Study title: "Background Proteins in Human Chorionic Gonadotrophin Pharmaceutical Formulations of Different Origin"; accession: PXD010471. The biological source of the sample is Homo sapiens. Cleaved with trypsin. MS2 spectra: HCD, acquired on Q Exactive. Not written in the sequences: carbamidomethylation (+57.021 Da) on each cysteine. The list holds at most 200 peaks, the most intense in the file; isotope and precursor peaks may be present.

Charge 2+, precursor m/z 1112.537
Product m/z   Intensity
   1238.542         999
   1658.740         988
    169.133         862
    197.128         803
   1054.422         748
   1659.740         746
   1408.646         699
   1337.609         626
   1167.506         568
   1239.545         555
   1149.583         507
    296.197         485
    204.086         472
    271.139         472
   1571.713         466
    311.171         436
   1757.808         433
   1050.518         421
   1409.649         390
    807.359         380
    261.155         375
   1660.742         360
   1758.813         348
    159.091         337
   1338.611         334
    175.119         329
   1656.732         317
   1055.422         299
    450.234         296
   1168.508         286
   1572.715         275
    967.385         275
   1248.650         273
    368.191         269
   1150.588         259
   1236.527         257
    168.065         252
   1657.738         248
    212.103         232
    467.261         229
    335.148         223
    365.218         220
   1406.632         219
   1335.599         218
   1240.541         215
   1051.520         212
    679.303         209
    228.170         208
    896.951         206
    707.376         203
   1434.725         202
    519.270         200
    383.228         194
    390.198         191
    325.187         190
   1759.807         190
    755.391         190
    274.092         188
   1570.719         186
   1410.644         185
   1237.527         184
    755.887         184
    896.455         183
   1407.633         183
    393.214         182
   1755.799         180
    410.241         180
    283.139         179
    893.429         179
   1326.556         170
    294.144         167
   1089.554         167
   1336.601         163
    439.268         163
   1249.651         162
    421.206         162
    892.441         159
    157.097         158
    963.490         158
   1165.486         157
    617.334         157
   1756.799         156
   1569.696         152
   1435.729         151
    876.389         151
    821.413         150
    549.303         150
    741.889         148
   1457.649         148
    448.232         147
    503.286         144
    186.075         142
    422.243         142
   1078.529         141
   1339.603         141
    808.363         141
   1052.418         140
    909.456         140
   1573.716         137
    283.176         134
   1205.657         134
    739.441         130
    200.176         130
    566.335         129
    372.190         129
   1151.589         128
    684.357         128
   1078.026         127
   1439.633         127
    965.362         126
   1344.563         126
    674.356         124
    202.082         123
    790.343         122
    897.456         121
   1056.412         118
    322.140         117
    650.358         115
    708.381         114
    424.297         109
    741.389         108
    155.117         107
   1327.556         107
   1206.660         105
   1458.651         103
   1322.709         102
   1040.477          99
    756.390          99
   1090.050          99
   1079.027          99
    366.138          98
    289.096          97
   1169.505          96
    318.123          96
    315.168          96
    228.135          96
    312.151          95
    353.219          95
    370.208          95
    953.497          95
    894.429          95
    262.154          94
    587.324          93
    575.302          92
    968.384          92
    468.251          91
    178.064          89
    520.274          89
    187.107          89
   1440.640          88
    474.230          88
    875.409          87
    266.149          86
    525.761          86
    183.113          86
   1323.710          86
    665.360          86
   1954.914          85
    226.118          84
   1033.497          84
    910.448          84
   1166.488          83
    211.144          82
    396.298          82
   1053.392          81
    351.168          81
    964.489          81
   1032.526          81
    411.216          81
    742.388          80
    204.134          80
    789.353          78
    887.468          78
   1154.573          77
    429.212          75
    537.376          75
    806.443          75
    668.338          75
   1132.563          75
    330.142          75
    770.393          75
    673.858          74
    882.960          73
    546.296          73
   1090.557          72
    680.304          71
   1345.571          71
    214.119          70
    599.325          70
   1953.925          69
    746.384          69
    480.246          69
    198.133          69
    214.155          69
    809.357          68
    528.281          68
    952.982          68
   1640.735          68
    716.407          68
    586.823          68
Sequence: GVNPVVSYAVALSCQCALCR
Posterior probability: 0.99
Mods: only the fixed ones; Molecular formula: C93H154N28O29S3; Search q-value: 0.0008; Observed mass: 2223.059 Da; Residues the ladder does not order: G1-V2
Interpreted peaks:
y1 175.119
y2 335.148
y3 448.232
y4 519.270
y5 679.303
y6 807.359
y7 967.385
y8 1054.422
y9 1167.506
y10 1238.542
y11 1337.609
y12 1408.646
y13 1571.713
y14 1658.740
y15 1757.808
y17 1953.925
b2 157.097
b3 271.139
b4 368.191
b5 467.261
b6 566.335
b9 887.468
y2-NH3 318.123
y14-H2O 1640.735
b4-NH3 351.168
b5-NH3 450.234
b6-NH3 549.303
a5 439.268
int(PVV) 296.197
int(VNP) 311.171
int(SYA) 322.140
int(PVVS) 383.228
int(VNPV) 410.241
int(VSYA) 421.206
y4 isotope 520.274
y5 isotope 680.304
y6 isotope 808.363
y7 isotope 968.384
y8 isotope 1055.422
y9 isotope 1168.508
y9 2nd isotope 1169.505
y10 isotope 1239.545
y10 2nd isotope 1240.541
y11 isotope 1338.611
y11 2nd isotope 1339.603
y12 isotope 1409.649
y12 2nd isotope 1410.644
y13 isotope 1572.715
y13 2nd isotope 1573.716
y14 isotope 1659.740
y14 2nd isotope 1660.742
y15 isotope 1758.813
y15 2nd isotope 1759.807
y17 isotope 1954.914